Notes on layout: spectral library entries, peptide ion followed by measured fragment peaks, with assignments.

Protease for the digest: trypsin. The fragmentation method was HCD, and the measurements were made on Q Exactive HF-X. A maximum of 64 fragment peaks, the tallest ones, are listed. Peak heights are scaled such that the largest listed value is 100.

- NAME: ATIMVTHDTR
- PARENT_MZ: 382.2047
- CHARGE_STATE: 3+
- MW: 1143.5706
idx | m/z | INTENSITY | Annotation
1 | 100.077 | 27.20 | 
2 | 101.073 | 12.19 | 
3 | 104.055 | 12.10 | immonium M
4 | 110.062 | 9.16 | 
5 | 110.073 | 10.77 | immonium H
6 | 126.057 | 41.11 | 
7 | 127.089 | 10.36 | 
8 | 129.104 | 58.40 | 
9 | 130.088 | 15.43 | 
10 | 145.099 | 31.27 | a2
11 | 147.115 | 25.02 | 
12 | 154.052 | 8.72 | 
13 | 157.100 | 21.26 | 
14 | 159.115 | 20.26 | 
15 | 167.083 | 9.15 | 
16 | 169.136 | 21.55 | 
17 | 170.095 | 31.84 | 
18 | 171.079 | 58.69 | 
19 | 173.095 | 18.13 | b2
20 | 183.115 | 11.35 | 
21 | 185.095 | 19.19 | 
22 | 187.111 | 10.07 | 
23 | 187.147 | 34.20 | 
24 | 188.106 | 16.15 | 
25 | 197.131 | 10.77 | 
26 | 198.090 | 29.79 | 
27 | 199.075 | 21.33 | 
28 | 201.127 | 9.33 | 
29 | 203.124 | 24.85 | 
30 | 215.143 | 10.20 | 
31 | 216.101 | 9.47 | 
32 | 217.140 | 30.27 | 
33 | 230.153 | 17.30 | 
34 | 245.135 | 19.19 | 
35 | 248.164 | 100.00 | 
36 | 264.633 | 13.83 | y4²⁺
37 | 269.177 | 9.05 | 
38 | 276.171 | 58.74 | y2
39 | 309.848 | 62.79 | 
40 | 315.159 | 20.91 | y5²⁺
41 | 340.688 | 20.34 | 
42 | 357.725 | 12.43 | 
43 | 358.226 | 13.49 | 
44 | 364.692 | 17.46 | y6²⁺
45 | 367.719 | 12.57 | 
46 | 375.541 | 18.47 | 
47 | 375.876 | 26.56 | 
48 | 391.200 | 12.02 | y3
49 | 397.213 | 14.34 | 
50 | 415.741 | 11.79 | 
51 | 430.215 | 30.81 | y7²⁺
52 | 439.230 | 28.66 | 
53 | 462.262 | 12.20 | 
54 | 464.270 | 18.25 | 
55 | 481.250 | 12.01 | 
56 | 528.265 | 25.56 | y4
57 | 583.319 | 18.21 | 
58 | 629.309 | 50.78 | y5
59 | 644.371 | 21.75 | 
60 | 680.372 | 16.74 | 
61 | 728.378 | 36.57 | y6
62 | 743.440 | 12.48 | 
63 | 830.472 | 20.98 | 
64 | 859.419 | 23.06 | y7
Estimated confidence: 0.99

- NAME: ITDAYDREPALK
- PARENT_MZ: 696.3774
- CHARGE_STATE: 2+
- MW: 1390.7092
idx | m/z | INTENSITY | Annotation
1 | 102.057 | 10.91 | immonium E
2 | 129.068 | 27.72 | 
3 | 129.104 | 48.17 | y1-H2O
4 | 130.088 | 47.61 | y1-NH3
5 | 142.125 | 10.50 | 
6 | 147.079 | 12.27 | 
7 | 147.115 | 94.64 | y1
8 | 171.152 | 42.09 | 
9 | 187.147 | 35.51 | a2
10 | 199.147 | 100.00 | 
11 | 212.106 | 13.04 | 
12 | 215.142 | 27.33 | b2
13 | 227.105 | 10.00 | 
14 | 230.117 | 24.43 | 
15 | 240.101 | 43.87 | 
16 | 244.169 | 37.09 | 
17 | 258.112 | 21.02 | 
18 | 260.200 | 44.16 | y2
19 | 300.942 | 9.50 | 
20 | 312.160 | 9.95 | b3-H2O
21 | 323.140 | 12.62 | 
22 | 330.170 | 14.83 | b3
23 | 340.168 | 10.63 | 
24 | 341.150 | 22.48 | 
25 | 374.246 | 18.20 | 
26 | 385.095 | 12.08 | 
27 | 401.209 | 10.09 | b4
28 | 428.293 | 40.14 | y4
29 | 451.199 | 10.16 | 
30 | 503.290 | 21.35 | 
31 | 531.790 | 33.77 | y9²⁺
32 | 546.749 | 15.84 | 
33 | 547.251 | 48.25 | 
34 | 547.752 | 69.85 | 
35 | 589.306 | 14.96 | y10²⁺
36 | 597.286 | 23.36 | 
37 | 616.375 | 12.27 | 
38 | 639.828 | 34.78 | y11²⁺
39 | 687.367 | 12.81 | prec-H2O²⁺
40 | 687.864 | 13.24 | prec-NH3²⁺
41 | 713.445 | 17.21 | y6
42 | 776.411 | 19.15 | 
43 | 777.413 | 30.24 | 
44 | 828.474 | 11.69 | y7
45 | 887.450 | 11.03 | 
46 | 888.446 | 15.98 | 
47 | 904.465 | 13.55 | 
48 | 905.473 | 29.69 | 
49 | 964.450 | 27.41 | b8
50 | 991.531 | 17.43 | y8
51 | 1016.504 | 10.67 | 
52 | 1033.529 | 12.19 | 
53 | 1062.568 | 11.86 | y9
54 | 1092.491 | 15.43 | 
55 | 1093.495 | 47.48 | 
56 | 1094.496 | 64.81 | 
57 | 1104.550 | 9.69 | a10
58 | 1132.541 | 43.59 | b10
59 | 1134.579 | 36.38 | 
60 | 1177.601 | 30.48 | y10
61 | 1193.570 | 14.43 | 
62 | 1217.624 | 10.83 | 
63 | 1245.627 | 29.32 | b11
64 | 1278.653 | 14.51 | y11
Estimated confidence: 0.90

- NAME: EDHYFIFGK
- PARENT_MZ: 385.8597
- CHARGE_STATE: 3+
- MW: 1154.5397
idx | m/z | INTENSITY | Annotation
1 | 101.109 | 2.65 | immonium K
2 | 102.057 | 2.71 | a1
3 | 103.056 | 2.70 | 
4 | 110.073 | 7.26 | immonium H
5 | 120.083 | 100.00 | immonium F
6 | 129.104 | 22.73 | y1-H2O
7 | 130.088 | 10.55 | y1-NH3
8 | 136.077 | 7.58 | immonium Y
9 | 141.104 | 2.00 | 
10 | 147.115 | 19.79 | y1
11 | 158.095 | 4.71 | 
12 | 159.115 | 3.27 | 
13 | 175.122 | 26.49 | 
14 | 176.108 | 5.68 | y3²⁺
15 | 177.105 | 2.78 | int(FG-CO)
16 | 183.152 | 3.01 | 
17 | 186.126 | 10.79 | y2-H2O
18 | 187.111 | 5.99 | y2-NH3
19 | 199.184 | 2.92 | 
20 | 200.187 | 3.52 | 
21 | 204.137 | 47.12 | y2
22 | 205.100 | 2.24 | int(FG)
23 | 211.147 | 2.05 | 
24 | 227.179 | 1.96 | 
25 | 227.912 | 1.88 | 
26 | 228.180 | 3.03 | 
27 | 229.096 | 2.06 | 
28 | 233.169 | 2.40 | 
29 | 244.169 | 3.50 | 
30 | 253.097 | 2.80 | int(DH)
31 | 254.153 | 3.55 | 
32 | 272.187 | 2.33 | 
33 | 298.192 | 1.86 | 
34 | 300.922 | 15.34 | 
35 | 300.964 | 3.98 | 
36 | 309.144 | 3.35 | 
37 | 309.185 | 99.01 | 
38 | 323.638 | 13.60 | 
39 | 332.647 | 2.22 | 
40 | 336.134 | 3.63 | 
41 | 338.008 | 1.73 | 
42 | 351.207 | 58.11 | y3
43 | 352.129 | 4.36 | 
44 | 364.130 | 32.28 | b3-H2O
45 | 367.249 | 7.05 | 
46 | 368.239 | 5.51 | 
47 | 369.155 | 4.63 | 
48 | 380.182 | 2.51 | prec-NH3³⁺
49 | 382.141 | 7.05 | b3
50 | 416.164 | 2.72 | int(DHY)
51 | 419.842 | 3.73 | 
52 | 464.293 | 4.30 | y4
53 | 499.201 | 15.07 | 
54 | 527.196 | 39.08 | b4-H2O
55 | 545.209 | 7.23 | b4
56 | 583.434 | 2.14 | 
57 | 622.340 | 2.87 | 
58 | 646.271 | 11.28 | 
59 | 674.265 | 21.33 | b5-H2O
60 | 691.294 | 3.87 | 
61 | 692.280 | 7.65 | b5
62 | 704.207 | 2.14 | 
63 | 727.674 | 2.02 | 
64 | 787.358 | 2.25 | b6-H2O
Estimated confidence: 0.99

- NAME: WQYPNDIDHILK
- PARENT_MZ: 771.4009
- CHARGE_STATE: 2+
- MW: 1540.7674
idx | m/z | INTENSITY | Annotation
1 | 102.057 | 6.41 | 
2 | 110.073 | 8.27 | immonium H
3 | 115.088 | 9.08 | 
4 | 129.104 | 25.71 | y1-H2O
5 | 130.088 | 12.18 | y1-NH3
6 | 133.088 | 36.47 | 
7 | 136.078 | 12.40 | immonium Y
8 | 143.084 | 17.93 | 
9 | 143.120 | 11.74 | 
10 | 147.115 | 31.95 | y1
11 | 155.072 | 12.32 | 
12 | 159.094 | 74.49 | immonium W
13 | 170.062 | 17.25 | 
14 | 171.115 | 23.57 | 
15 | 175.121 | 10.46 | 
16 | 177.115 | 8.11 | 
17 | 187.090 | 6.69 | 
18 | 199.183 | 15.29 | int(IL-CO)
19 | 204.116 | 33.33 | 
20 | 212.106 | 11.02 | 
21 | 226.122 | 7.27 | 
22 | 227.179 | 14.04 | int(IL)
23 | 244.169 | 15.32 | 
24 | 246.185 | 8.19 | 
25 | 260.201 | 15.33 | y2
26 | 272.128 | 15.88 | 
27 | 287.154 | 12.15 | a2
28 | 298.123 | 56.14 | b2-NH3
29 | 315.149 | 100.00 | b2
30 | 398.172 | 12.61 | 
31 | 407.271 | 10.51 | 
32 | 478.215 | 14.99 | b3
33 | 497.241 | 7.95 | 
34 | 510.348 | 19.96 | y4
35 | 532.799 | 18.89 | y9²⁺
36 | 536.312 | 7.84 | 
37 | 548.292 | 10.39 | 
38 | 577.838 | 34.46 | 
39 | 614.334 | 18.83 | y10²⁺
40 | 625.382 | 8.27 | y5
41 | 685.878 | 8.63 | 
42 | 692.312 | 10.26 | int(PNDIDH)
43 | 727.392 | 6.58 | 
44 | 733.383 | 10.93 | 
45 | 738.463 | 8.42 | y6
46 | 743.413 | 10.30 | 
47 | 754.382 | 12.48 | 
48 | 762.893 | 11.93 | prec-NH3²⁺
49 | 805.395 | 16.94 | 
50 | 807.462 | 12.60 | 
51 | 828.383 | 12.80 | 
52 | 867.545 | 14.00 | 
53 | 909.487 | 47.03 | 
54 | 910.490 | 74.49 | 
55 | 918.483 | 8.97 | 
56 | 933.501 | 17.20 | 
57 | 967.539 | 8.41 | y8
58 | 968.462 | 10.38 | 
59 | 1046.591 | 18.05 | 
60 | 1047.562 | 10.34 | y9-NH3
61 | 1064.588 | 76.25 | y9
62 | 1154.671 | 14.29 | 
63 | 1227.654 | 47.98 | y10
64 | 1260.693 | 6.44 | 
Estimated confidence: 0.99